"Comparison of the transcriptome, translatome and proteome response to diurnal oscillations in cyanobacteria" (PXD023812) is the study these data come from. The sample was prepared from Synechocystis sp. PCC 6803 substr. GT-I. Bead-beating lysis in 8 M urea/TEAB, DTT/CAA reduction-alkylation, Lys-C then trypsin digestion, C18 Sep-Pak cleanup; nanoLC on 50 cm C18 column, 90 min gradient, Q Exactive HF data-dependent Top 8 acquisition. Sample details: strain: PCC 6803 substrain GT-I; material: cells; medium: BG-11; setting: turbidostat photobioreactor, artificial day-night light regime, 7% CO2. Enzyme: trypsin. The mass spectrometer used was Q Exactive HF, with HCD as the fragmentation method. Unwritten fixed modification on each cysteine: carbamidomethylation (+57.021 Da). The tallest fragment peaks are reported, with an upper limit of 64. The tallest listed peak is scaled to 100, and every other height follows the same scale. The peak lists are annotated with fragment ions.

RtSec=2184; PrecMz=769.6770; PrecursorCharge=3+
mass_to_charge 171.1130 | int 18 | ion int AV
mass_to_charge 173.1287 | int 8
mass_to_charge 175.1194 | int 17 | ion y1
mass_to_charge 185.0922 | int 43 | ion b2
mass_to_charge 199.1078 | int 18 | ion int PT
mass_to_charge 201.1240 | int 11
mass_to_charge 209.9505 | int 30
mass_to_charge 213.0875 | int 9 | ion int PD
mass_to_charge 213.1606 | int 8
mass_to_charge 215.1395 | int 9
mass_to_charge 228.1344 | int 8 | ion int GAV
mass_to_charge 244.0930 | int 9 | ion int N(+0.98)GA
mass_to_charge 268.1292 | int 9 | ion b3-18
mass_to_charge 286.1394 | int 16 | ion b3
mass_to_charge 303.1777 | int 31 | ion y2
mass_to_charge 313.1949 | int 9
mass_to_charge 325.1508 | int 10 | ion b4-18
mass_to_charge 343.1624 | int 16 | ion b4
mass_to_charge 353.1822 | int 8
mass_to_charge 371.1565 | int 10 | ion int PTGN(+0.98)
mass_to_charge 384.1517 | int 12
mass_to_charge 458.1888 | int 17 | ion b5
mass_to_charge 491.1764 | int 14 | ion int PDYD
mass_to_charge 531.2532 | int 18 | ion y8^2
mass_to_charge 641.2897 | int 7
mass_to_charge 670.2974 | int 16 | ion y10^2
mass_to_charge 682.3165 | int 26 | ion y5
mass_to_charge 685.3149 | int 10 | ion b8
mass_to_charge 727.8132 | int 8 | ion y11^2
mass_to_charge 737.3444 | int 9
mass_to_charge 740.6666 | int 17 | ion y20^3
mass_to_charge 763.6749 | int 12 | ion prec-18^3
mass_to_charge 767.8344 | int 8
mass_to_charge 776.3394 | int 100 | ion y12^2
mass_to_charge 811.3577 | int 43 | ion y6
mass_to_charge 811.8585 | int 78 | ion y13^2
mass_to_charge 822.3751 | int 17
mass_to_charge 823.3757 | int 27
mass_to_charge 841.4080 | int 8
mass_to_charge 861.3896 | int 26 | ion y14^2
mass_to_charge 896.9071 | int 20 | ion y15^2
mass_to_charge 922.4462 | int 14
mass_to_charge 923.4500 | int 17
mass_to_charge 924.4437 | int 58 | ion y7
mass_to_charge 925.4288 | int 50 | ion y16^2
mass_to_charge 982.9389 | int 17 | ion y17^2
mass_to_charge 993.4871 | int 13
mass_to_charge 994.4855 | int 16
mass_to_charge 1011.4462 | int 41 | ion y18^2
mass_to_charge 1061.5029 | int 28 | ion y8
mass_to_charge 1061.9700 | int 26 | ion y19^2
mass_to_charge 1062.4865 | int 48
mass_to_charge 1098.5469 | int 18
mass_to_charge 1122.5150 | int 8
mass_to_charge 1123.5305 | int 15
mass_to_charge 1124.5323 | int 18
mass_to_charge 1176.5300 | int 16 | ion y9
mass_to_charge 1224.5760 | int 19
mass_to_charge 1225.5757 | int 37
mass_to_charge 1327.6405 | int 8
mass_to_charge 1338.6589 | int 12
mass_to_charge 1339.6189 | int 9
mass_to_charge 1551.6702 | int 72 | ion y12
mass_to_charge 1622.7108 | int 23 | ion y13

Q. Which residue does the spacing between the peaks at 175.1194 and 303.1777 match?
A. Gap 128.0583: glutamine (Q), residue mass 128.0586.

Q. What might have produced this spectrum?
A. SPTGN(+0.98)GAVAPDYDHLESYEQR [99%]